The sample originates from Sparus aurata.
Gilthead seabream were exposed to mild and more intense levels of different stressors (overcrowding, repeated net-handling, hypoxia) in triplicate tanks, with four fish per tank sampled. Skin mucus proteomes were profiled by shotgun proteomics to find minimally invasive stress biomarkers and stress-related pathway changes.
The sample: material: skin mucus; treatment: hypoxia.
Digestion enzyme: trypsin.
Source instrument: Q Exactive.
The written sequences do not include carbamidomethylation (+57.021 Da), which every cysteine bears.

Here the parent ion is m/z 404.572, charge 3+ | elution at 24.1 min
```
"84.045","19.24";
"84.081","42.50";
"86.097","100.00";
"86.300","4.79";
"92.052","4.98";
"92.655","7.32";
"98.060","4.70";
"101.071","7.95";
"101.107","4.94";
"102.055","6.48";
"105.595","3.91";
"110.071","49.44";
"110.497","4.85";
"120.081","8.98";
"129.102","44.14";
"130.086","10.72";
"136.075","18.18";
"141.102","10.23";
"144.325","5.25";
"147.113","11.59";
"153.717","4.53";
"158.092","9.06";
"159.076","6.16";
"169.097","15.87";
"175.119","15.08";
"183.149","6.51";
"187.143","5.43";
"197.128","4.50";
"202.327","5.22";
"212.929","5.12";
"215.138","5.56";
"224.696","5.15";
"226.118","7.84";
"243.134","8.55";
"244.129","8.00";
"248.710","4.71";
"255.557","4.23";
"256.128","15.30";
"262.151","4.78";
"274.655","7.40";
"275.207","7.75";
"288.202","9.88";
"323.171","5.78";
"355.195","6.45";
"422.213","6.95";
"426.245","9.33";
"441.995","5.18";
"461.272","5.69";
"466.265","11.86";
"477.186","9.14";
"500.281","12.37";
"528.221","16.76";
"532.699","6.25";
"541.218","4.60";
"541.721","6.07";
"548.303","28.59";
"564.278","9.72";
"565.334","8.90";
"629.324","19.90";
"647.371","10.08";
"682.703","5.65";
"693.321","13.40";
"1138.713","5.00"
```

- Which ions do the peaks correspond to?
  y1 +K 147.11; y2 +K 275.21; y4 +AD 461.27; y5 +S 548.30; y5++ 274.66; y6 +V 647.37; b2 +VP 197.13; b4 +AS 355.20; b6 +PL 565.33; y1-H2O 129.10; y1-NH3 130.09; internal PAS 256.13; internal PASPL 466.27; imm. K-NH3 84.08; imm. L/I 86.10; imm. K 101.11

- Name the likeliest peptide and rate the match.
  VPASPLVSADKK
Estimated confidence: almost certain, 99%

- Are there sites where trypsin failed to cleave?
  The chain stayed uncut after K11, which makes 1.